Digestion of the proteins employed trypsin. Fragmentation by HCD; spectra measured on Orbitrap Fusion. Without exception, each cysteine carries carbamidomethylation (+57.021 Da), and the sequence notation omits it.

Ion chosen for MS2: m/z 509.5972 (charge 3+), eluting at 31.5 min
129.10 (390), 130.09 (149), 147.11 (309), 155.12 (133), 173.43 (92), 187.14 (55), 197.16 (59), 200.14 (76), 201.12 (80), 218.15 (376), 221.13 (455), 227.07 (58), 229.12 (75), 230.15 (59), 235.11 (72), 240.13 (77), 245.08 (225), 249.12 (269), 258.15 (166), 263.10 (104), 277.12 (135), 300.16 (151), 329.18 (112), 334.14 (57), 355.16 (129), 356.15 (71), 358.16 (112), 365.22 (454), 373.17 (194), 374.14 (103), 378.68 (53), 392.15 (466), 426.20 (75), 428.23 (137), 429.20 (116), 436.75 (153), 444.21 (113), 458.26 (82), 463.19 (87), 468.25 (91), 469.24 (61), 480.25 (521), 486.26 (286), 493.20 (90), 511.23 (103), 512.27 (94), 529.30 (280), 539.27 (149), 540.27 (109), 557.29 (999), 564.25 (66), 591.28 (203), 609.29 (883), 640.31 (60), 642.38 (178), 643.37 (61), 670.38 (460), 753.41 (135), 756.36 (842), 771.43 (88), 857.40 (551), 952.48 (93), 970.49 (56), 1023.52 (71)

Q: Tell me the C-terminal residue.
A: K, lysine.

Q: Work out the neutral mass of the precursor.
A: The neutral mass is 1525.770 Da, from (m/z − 1.00728) × 3.

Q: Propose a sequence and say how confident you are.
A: KEDLALTFEDFAK
Match probability: 99%

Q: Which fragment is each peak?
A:
y1	147.11
y2	218.15
y3	365.22
y4	480.25
y5	609.29
y6	756.36
y6^2+	378.68
y7	857.40
y7^2+	429.20
y8	970.49
b2	258.15
b3	373.17
b4	486.26
b5	557.29
b6	670.38
b7	771.43
y1-18	129.10
y1-17	130.09
y2-18	200.14
y2-17	201.12
y5-18	591.28
y8-18	952.48
y9-18	1023.52
y9-18^2+	512.27
b2-18	240.13
b3-18	355.16
b3-17	356.15
b4-18	468.25
b5-17	540.27
b7-18	753.41
a2	230.15
a4	458.26
a5	529.30
a6	642.38
internal TF-28	221.13
internal ED-18	227.07
internal DL	229.12
internal DF-28	235.11
internal ED	245.08
internal TF	249.12
internal DF	263.10
internal FE	277.12
internal DLA	300.16
internal DFA	334.14
internal EDL	358.16
internal FED	392.15
internal TFED	493.20